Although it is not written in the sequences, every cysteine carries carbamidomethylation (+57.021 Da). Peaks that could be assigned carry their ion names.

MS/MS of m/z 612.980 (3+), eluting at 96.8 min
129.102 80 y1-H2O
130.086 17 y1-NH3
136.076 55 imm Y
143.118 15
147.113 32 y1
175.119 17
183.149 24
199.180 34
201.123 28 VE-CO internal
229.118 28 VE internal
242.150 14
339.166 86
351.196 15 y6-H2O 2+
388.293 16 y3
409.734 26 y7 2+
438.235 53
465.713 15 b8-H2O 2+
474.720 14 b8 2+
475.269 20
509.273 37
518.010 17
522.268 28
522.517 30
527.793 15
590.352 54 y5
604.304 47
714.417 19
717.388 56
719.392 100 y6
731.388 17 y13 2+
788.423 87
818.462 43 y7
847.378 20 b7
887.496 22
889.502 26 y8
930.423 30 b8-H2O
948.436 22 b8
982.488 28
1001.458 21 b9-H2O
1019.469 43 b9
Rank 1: (pyro)-QTYDDKLTAVESDLKK (99%)
PTMs: cyclisation to pyroglutamate on the N-terminus; Formula: C80H129N19O30; Intensity explained: 52%; Bond coverage: 8 of 15; Source protein: Collectin-12 (COLEC12, Q5KU26); Organism: Homo sapiens

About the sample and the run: The biological material was derived from Homo sapiens. The sample: material: glioblastoma cell line cells. Fragmentation mode: HCD.